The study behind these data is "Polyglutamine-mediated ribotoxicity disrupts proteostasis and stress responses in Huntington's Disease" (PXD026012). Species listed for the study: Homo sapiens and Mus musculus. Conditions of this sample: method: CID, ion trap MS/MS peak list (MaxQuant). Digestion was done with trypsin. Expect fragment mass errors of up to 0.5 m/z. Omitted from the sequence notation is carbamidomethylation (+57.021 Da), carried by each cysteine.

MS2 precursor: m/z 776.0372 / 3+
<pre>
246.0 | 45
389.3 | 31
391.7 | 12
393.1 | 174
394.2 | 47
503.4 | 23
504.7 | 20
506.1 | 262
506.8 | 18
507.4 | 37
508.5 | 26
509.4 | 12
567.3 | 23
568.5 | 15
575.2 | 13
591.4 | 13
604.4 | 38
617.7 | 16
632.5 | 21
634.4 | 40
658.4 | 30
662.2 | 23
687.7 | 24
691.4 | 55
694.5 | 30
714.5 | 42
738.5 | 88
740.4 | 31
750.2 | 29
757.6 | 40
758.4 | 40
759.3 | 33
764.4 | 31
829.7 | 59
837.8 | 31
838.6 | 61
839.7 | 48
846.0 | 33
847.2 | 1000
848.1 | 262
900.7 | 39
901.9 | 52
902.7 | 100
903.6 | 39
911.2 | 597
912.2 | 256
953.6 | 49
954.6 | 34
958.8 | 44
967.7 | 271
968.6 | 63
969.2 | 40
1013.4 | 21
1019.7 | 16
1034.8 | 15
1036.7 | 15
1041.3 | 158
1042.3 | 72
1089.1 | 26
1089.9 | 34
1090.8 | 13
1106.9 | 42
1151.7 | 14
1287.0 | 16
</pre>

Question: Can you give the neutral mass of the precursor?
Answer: Neutral mass: 2325.090 Da; formula: (m/z − 1.00728) × 3.

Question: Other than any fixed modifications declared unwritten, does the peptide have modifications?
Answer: Yes, carbamylation on the N-terminus.

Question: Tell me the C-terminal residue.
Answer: Lysine [K].

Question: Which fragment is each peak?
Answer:
389.3 → y3
503.4 → y4
604.4 → y5
691.4 → y6
953.6 → y8
847.2 → y15²⁺
911.2 → y16²⁺
967.7 → y17²⁺
1041.3 → y18²⁺
246.0 → b2
393.1 → b3
506.1 → b4
634.4 → b5
394.2 → b3 M+1
954.6 → y8 M+1

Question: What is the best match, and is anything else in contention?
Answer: [Carbamyl]-AMFLQPDLDSLVDFSTNNQK (prob. 0.85)